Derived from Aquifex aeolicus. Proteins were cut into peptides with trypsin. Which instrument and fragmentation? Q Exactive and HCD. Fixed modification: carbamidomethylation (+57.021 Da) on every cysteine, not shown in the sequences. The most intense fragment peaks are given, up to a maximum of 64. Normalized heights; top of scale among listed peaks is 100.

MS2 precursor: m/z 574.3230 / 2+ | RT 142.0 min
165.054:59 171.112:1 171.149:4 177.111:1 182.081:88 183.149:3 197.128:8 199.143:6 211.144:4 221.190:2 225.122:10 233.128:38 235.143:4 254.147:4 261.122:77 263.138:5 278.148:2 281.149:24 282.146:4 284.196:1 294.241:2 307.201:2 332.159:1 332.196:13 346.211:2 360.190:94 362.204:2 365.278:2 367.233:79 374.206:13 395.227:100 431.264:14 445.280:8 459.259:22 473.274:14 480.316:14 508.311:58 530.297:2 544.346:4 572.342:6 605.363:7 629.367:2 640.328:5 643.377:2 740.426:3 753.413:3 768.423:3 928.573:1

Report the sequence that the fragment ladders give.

The neutral mass is 1146.631 Da for the 2+ precursor at m/z 574.3230.

In the y series, reading runs from the C-terminus and begins at water plus a proton (19.018):
y1 182.081: +163.063 = Y
y2 281.149: +99.068 = V
y? 640.328: +359.179 = a gap that this step does not resolve
y? 753.413: +113.085 = L/I
Taking the last y ion from MH+ leaves 394.23 = a gap that this step does not resolve

b series read N-terminus first; origin at a proton (1.007):
b? 225.122: +224.115 = a gap that this step does not resolve
b? 282.146: +57.024 = G
b? 395.227: +113.081 = L/I
b? 508.311: +113.084 = L/I
b? 605.363: +97.052 = P
b? 768.423: +163.060 = Y
Step from the last b ion to MH+ less water: 361.21 = a gap that this step does not resolve

Across the two ladders, b 768.423 to the complement of y 281.149: 99.07 = V

Sequence with mass gaps: [224.115 Da]GLLPYVVY. L is written for L/I.

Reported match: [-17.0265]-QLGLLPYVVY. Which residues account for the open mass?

Gap 224.115 -> [-17.0265]-QL (224.116)
Total: 1146.632 Da calculated, 1146.631 Da from the precursor.

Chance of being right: 99%
Fragment ions:
182.081: y1
197.128: a2
225.122: b2
254.147: a3
263.138: y2-H2O
281.149: y2
282.146: b3
284.196: internal LGL
360.190: internal PYV
362.204: y3-H2O
367.233: a4
374.206: internal LPY
395.227: b4
459.259: internal PYVV
473.274: internal LPYV
480.316: a5
508.311: b5
605.363: b6
640.328: y5
740.426: a7
753.413: y6
768.423: b7